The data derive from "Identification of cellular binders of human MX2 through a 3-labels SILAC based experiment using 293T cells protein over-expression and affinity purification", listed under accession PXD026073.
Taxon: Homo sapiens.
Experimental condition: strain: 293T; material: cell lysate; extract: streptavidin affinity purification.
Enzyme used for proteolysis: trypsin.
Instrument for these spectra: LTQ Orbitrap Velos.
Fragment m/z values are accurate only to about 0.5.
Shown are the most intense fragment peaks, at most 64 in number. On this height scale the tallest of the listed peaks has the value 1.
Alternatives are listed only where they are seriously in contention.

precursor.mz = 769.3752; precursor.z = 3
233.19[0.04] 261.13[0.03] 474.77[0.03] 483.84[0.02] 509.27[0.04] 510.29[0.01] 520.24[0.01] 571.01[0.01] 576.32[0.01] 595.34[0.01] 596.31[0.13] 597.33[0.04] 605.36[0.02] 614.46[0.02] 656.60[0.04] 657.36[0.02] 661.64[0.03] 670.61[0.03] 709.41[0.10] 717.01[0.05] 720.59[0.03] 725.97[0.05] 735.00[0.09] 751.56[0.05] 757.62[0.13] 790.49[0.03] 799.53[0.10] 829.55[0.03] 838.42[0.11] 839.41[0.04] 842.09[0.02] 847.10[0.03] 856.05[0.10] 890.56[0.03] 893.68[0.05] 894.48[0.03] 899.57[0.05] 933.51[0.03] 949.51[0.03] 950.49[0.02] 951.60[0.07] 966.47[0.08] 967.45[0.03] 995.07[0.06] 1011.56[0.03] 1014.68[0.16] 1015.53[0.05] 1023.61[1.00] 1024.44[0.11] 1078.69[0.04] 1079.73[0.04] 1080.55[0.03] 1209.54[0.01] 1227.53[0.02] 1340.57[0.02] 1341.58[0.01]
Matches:
* FLGSDEEDK[Label:2H(4)]DSLQELSTEQK[Label:2H(4)]: 0.99
Chemical formula: C96H144[2H]8N24O41
Monoisotopic mass: 2305.1049 Da
Bond coverage: 12 of 19
Organism: Homo sapiens
Neutral mass: 2305.104 Da
Identified fragments:
1023.61: y18^2
1014.68: b18^2 or y18-H2O^2
596.31: y5
838.42: y7
799.53: b14^2
856.05: b15^2
709.41: y6
735.00: b13^2
966.47: y8
951.60: y16^2
995.07: y17^2
725.97: b13-H2O^2
899.57: b16^2
1078.69: b19^2
597.33: y5+i
509.27: y4
233.19: a2
839.41: y7+i
949.51: y8-NH3
790.49: b14-H2O^2
967.45: y8+i
890.56: b16-H2O^2
829.55: y14^2
1340.57: b12
605.36: b11-H2O^2
483.84: y8^2
950.49: y8-NH3+i
1227.53: b11
510.29: y4+i
1341.58: b12+i
520.24: b5